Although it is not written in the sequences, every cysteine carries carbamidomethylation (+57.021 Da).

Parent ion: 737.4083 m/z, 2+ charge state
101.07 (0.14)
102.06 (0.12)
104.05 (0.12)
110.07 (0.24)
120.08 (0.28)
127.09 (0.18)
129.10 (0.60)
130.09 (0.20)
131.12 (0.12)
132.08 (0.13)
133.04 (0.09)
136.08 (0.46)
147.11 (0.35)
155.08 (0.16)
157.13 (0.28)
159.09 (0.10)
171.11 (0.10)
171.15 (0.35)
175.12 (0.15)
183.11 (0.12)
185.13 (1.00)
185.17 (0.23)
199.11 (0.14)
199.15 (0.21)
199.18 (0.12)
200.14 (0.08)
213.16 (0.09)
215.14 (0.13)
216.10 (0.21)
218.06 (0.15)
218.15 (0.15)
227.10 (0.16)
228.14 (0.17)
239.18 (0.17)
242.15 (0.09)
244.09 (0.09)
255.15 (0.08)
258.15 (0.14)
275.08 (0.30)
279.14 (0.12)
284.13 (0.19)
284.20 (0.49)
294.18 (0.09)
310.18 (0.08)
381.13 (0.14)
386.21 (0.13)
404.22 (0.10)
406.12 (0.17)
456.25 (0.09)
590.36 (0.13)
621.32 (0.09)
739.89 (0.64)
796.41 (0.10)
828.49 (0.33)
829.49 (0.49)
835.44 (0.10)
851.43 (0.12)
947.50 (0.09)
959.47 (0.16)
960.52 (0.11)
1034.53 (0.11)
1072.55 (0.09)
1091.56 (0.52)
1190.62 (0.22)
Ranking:
#1 IAVVGSGNWGTTIAK (0.99)
Molecular formula: C66H108N18O20 | Monoisotopic mass: 1472.7987 Da | Intensity explained: 34% | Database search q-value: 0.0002 | Source protein: Glycerol-3-phosphate dehydrogenase [NAD(+)] (GPD1, Q59XU9) | Taxon: Candida albicans | Precursor neutral mass: 1472.802 Da
Ions assigned:
147.11: y1
218.15: y2
590.36: y6
947.50: y9
1034.53: y10
1091.56: y11
1190.62: y12
185.13: b2
284.20: b3
129.10: y1-H2O
130.09: y1-NH3
200.14: y2-H2O
157.13: a2
159.09: imm. W

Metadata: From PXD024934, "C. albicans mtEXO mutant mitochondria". The sample was taken from Candida albicans. Conditions of this sample: material: isolated mitochondria; extract: FASP trypsin digest. The protease used was trypsin. The peptide ions were fragmented by HCD; the mass spectrometer was LTQ Orbitrap Elite.